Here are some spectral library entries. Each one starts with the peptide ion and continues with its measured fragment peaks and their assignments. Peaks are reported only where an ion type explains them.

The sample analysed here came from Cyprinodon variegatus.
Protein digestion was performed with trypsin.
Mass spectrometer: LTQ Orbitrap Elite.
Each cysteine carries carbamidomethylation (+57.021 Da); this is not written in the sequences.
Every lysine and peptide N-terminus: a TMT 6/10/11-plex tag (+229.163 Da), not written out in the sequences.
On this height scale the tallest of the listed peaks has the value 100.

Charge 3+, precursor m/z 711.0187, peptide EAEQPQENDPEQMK
101.071	9	immonium Q
102.055	6	immonium E
230.170	61	whole tag
331.218	15	a1
355.161	11	EQP internal
359.213	18	b1
376.276	46	y1
430.250	32	b2
507.316	31	y2
531.298	20	a3
559.293	100	b3
618.345	12	y3-NH3
635.374	27	y3
659.354	30	a4
687.350	92	b4
746.404	6	y4-H2O
764.418	19	y4
861.470	39	y5
976.504	6	y6
Probability correct: 99%

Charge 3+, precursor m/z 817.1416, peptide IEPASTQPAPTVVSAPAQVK
101.071	18	immonium Q
230.170	100	whole tag
315.260	30	a1
343.254	57	b1
376.276	43	y1
472.297	36	b2
475.344	22	y2
603.404	11	y3
640.387	21	b4
709.410	12	b5-H2O
727.417	22	b5
754.467	61	y5-NH3
771.492	67	y5
810.462	16	b6-H2O
828.462	18	b6
928.529	16	a7
929.559	11	y7
956.524	56	b7
1028.634	14	y8
1124.613	15	b9
Probability correct: 99%

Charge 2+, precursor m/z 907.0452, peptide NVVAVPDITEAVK
213.087	19	PD internal
230.170	63	whole tag
316.220	14	a1
326.172	13	PDI internal
344.213	69	b1
376.275	27	y1
383.193	6	AVPD internal
415.287	35	a2
443.282	54	b2
475.344	16	y2
514.357	9	a3
542.351	97	b3
546.380	22	y3
585.393	11	a4
613.387	100	b4
675.425	18	y4
712.456	40	b5
776.474	12	y5
889.553	14	y6
1101.633	46	y8
Probability correct: 99%

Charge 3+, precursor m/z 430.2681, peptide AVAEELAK
102.055	35	immonium E
201.087	2	AE internal
230.170	32	whole tag
241.082	2	EE-H2O internal
259.093	2	EE internal
273.212	10	a1
301.208	37	b1
372.281	14	a2
376.276	54	y1
400.276	58	b2
443.318	9	a3
447.313	100	y2
471.313	67	b3
560.397	18	y3
572.360	24	a4
600.355	79	b4
671.428	2	y4-H2O
689.438	3	y4
701.402	24	a5
711.385	1	b5-H2O
729.397	44	b5
Probability correct: 99%

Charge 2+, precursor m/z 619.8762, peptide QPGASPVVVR
158.093	4	y1-NH3
175.119	24	y1
230.170	100	whole tag
330.234	33	a1
358.229	26	b1
512.300	5	b3
552.351	4	y5-NH3
569.377	6	y5
583.339	5	b4
652.362	7	b5-H2O
656.411	3	y6
670.370	16	b5
784.466	5	y8
838.497	3	a7
864.491	4	y9-NH3
866.490	6	b7
881.521	53	y9
1238.742	27	prec
Probability correct: 99%

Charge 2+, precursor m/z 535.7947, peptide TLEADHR
110.071	29	immonium H
112.087	4	immonium R-NH3
157.109	3	y1-H2O
158.092	8	y1-NH3
175.119	53	y1
225.098	2	DH-CO internal
230.170	28	whole tag
253.094	4	DH internal
294.168	7	y2-H2O
295.152	17	y2-NH3
303.223	8	a1
312.178	100	y2
331.218	14	b1
410.178	4	y3-NH3
416.307	4	a2
444.302	8	b2
481.214	3	y4-NH3
498.243	4	y4
545.351	5	a3
573.344	20	b3
616.387	2	a4
627.281	2	y5
644.382	9	b4
740.370	3	y6
759.410	45	b5
1070.578	9	prec
Probability correct: 99%